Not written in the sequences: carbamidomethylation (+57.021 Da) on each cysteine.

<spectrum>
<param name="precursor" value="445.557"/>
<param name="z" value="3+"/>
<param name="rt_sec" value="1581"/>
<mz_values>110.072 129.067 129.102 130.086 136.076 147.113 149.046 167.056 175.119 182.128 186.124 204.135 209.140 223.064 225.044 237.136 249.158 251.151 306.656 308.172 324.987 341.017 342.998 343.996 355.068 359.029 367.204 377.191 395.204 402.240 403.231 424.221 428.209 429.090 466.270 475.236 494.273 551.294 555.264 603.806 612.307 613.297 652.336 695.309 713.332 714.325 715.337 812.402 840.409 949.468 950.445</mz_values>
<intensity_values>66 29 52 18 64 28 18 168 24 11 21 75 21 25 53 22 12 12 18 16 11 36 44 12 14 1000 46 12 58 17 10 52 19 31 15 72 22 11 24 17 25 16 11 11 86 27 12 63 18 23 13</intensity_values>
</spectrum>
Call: GASGIHVGTMGYGK (firm)
Elemental formula: C57H91N17O18S | Explained intensity: 32% | Bonds covered: 9 of 13 | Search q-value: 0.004 | Neutral mass: 1333.649 Da | Cleavage: one end was not made by the enzyme
Peak identities: immonium H = 110.072, b2 = 129.067, y1-H2O = 129.102, y1-NH3 = 130.086, immonium Y = 136.076, y1 = 147.113, y2-H2O = 186.124, y2 = 204.135, internal GIH = 308.172, y3 = 367.204, internal SGIH = 395.204, y4 = 424.221, y9(2+) = 475.236, y11-H2O(2+) = 551.294, y5 = 555.264, y12(2+) = 603.806, y7 = 713.332, y8 = 812.402, y9 = 949.468, b11-H2O = 950.445

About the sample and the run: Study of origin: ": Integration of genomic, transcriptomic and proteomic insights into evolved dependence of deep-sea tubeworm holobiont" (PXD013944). Metaproteomic profiling of the symbiont-bearing trophosome of a methane-seep tubeworm, integrated with symbiont genome and holobiont transcriptome data, to study host-symbiont interdependence. Trophosome tissue from three individuals served as replicates; there are no experimental treatment groups. Sample conditions: organism: Paraescarpia echinospica with endosymbiont; material: trophosome; setting: deep-sea cold seep. The protein sample was treated with trypsin for digestion. What were the spectra measured on? LTQ Orbitrap.